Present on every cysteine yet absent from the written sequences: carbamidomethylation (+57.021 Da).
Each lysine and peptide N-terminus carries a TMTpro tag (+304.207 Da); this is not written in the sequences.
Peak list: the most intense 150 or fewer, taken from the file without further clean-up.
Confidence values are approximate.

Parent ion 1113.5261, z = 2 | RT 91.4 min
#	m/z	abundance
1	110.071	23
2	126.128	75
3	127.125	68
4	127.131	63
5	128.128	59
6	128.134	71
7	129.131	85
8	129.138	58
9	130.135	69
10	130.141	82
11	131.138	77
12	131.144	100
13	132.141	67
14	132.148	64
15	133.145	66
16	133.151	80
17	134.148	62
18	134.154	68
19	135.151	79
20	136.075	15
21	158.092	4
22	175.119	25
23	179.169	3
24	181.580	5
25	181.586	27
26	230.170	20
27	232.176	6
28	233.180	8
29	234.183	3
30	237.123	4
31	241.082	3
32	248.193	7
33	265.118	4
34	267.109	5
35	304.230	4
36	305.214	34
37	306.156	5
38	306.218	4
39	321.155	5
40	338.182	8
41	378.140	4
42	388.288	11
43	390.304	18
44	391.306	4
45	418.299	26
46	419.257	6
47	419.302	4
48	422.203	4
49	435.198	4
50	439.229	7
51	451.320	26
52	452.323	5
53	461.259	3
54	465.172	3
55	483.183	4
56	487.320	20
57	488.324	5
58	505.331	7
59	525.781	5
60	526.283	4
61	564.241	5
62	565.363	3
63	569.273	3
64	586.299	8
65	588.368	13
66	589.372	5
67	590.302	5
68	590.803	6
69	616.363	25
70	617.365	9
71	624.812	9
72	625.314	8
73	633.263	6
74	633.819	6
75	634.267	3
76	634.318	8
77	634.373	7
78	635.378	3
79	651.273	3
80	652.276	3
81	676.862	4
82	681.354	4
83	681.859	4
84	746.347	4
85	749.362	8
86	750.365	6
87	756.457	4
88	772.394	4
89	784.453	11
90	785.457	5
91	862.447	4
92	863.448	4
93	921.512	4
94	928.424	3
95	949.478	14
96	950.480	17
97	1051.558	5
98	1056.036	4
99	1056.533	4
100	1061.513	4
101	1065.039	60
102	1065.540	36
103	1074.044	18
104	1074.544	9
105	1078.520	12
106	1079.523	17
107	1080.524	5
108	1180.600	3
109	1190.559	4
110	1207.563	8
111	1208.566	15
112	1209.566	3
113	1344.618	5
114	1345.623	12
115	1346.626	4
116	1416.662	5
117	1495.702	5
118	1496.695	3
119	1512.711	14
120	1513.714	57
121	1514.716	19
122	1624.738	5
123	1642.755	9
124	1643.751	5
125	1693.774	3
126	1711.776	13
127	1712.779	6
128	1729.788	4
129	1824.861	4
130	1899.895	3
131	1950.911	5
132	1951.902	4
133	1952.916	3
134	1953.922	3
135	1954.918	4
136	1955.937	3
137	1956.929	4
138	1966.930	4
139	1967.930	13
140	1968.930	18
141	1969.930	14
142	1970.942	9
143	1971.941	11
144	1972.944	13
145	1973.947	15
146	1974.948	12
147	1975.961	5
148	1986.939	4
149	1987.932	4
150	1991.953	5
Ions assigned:
- 175.119: y1+
- 338.182: y2+
- 439.229: y3+
- 586.299: y4+
- 749.362: y5+
- 862.447: y6+
- 949.478: y7+
- 1078.520: y8+
- 1207.563: y9+
- 1344.618: y10+
- 1512.711: y12+
- 418.299: b1+
- 158.092: y1-NH3+
- 321.155: y2-NH3+
- 422.203: y3-NH3+
- 569.273: y4-NH3+
- 1624.738: y13-NH3+
- 487.320: b2-H3PO4+
- 616.363: b3-H3PO4+
- 784.453: b5-H3PO4+
- 921.512: b6-H3PO4+
- 525.781: b7-H3PO4++
- 590.302: b8-H3PO4++
- 633.819: b9-H3PO4++
- 390.304: a1+
- 306.156: internal PAH
- 435.198: internal EPAH
- 483.183: internal HEES
- 564.241: internal PAHEE
- 651.273: internal PAHEES
- 110.071: imm H
- 136.075: imm Y
- 305.214: tag ion
- 126.128: reporter
- 127.125: reporter
- 127.131: reporter
- 128.128: reporter
- 128.134: reporter
- 129.131: reporter
- 129.138: reporter
- 130.135: reporter
- 130.141: reporter
- 131.138: reporter
- 131.144: reporter
- 132.141: reporter
- 132.148: reporter
- 133.145: reporter
- 133.151: reporter
- 134.148: reporter
- 134.154: reporter
- 135.151: reporter
- 306.218: tag ion isotope
- 391.306: a1+ isotope
- 419.302: b1+ isotope
- 488.324: b2-H3PO4+ isotope
- 526.283: b7-H3PO4++ isotope
- 590.803: b8-H3PO4++ isotope
- 617.365: b3-H3PO4+ isotope
- 634.318: b9-H3PO4++ isotope
- 750.365: y5+ isotope
- 785.457: b5-H3PO4+ isotope
- 950.480: y7+ isotope
Peptide: LS[+79.9663]EPAHEESIYFTYR
Match probability: 99%
Mods: phosphorylation on S2 | Calculated mass: 2225.0367 Da | Explained intensity: 70% | Cleavages seen: 12 of 14 | From protein: Glideosome-associated protein 45 (GAP45, Q8I5I8) | Taxon: Plasmodium falciparum | Order not shown by the fragments: S2-E3, P4-A5

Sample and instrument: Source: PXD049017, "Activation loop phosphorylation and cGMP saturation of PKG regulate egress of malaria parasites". The biological material was derived from Plasmodium falciparum 3D7. Sample details: strain: 3D7; material: schizonts; treatment: compound 2 for 2 h then washout for 15 min; extract: phosphopeptides (SMOAC TiO2 and Fe-NTA), high pH reversed-phase fraction; tmt mix: PKG-GFP control, pkg T695A and pkg T695E lines (rapamycin treated), 3 biological x 2 technical replicates; fraction: 4. Proteins were subjected to digestion with trypsin. The mass spectrometer used was Orbitrap Eclipse, with HCD as the fragmentation method.